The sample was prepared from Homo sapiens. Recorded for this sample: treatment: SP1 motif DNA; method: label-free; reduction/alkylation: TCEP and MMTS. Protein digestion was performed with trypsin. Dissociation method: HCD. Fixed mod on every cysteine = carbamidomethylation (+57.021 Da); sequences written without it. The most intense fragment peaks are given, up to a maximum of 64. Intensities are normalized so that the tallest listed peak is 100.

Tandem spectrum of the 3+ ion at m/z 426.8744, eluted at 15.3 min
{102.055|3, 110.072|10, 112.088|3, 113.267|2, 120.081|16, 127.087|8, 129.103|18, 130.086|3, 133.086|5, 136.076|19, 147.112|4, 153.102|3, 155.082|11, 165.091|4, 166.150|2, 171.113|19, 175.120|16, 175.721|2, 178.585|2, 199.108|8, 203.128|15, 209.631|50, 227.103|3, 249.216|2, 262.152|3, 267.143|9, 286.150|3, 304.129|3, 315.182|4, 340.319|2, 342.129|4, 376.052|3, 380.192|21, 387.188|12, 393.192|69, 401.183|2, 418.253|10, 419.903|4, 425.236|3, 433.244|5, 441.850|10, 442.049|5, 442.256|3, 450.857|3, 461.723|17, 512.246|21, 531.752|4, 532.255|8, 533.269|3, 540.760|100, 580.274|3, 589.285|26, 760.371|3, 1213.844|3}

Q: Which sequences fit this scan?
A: TPGTYPEDSRR
Estimated probability: 0.99
Runners-up: none in contention

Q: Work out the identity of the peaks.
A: {"175.120": "y1", "418.253": "y3", "209.631": "y3^2+", "267.143": "y4^2+", "380.192": "y6^2+", "461.723": "y7^2+", "512.246": "y8^2+", "540.760": "y9^2+", "589.285": "y10^2+", "393.192": "y10^3+", "199.108": "b2", "531.752": "y9-H2O^2+", "580.274": "y10-H2O^2+", "171.113": "a2", "127.087": "int. PG-CO", "155.082": "int. PG", "227.103": "int. PE", "342.129": "int. PED", "102.055": "imm. E", "112.088": "imm. R-NH3", "136.076": "imm. Y"}